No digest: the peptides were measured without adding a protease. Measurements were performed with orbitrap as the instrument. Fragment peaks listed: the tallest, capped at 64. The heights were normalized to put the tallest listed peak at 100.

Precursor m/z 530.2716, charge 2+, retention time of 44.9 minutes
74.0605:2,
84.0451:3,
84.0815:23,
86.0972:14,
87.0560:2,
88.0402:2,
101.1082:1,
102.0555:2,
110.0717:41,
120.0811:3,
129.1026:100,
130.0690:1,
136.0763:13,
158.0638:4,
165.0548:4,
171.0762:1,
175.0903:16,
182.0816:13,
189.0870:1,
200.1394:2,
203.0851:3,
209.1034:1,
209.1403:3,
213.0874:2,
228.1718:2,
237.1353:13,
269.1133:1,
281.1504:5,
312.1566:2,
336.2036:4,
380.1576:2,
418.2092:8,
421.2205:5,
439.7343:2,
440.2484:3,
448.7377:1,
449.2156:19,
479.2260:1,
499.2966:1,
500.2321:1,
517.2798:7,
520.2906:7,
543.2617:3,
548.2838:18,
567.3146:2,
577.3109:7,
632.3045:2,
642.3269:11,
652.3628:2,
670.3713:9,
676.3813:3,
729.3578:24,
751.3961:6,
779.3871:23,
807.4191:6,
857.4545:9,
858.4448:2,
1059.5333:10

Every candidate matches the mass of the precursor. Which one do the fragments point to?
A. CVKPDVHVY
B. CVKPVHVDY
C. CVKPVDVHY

Candidate A, CVKPDVHVY. Looking at matched b and y ions, we get 12 for A, 6 for B and 8 for C.

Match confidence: 99%
Ion assignments:
ion	m/z
y1+	182.0816
y2+	281.1504
y3+	418.2092
y4+	517.2798
y5+	632.3045
y6+	729.3578
y7+	857.4545
b2+	203.0851
b5+	543.2617
b6+	642.3269
b7+	779.3871
b8++	439.7343
a2+	175.0903
a7+	751.3961
prec+	1059.5333
PDV internal	312.1566
VHV internal	336.2036
VKPD internal	440.2484
PDVH internal	449.2156
PDVHV internal	548.2838
immonium K-NH3	84.0815
immonium D	88.0402
immonium K	101.1082
immonium H	110.0717
immonium Y	136.0763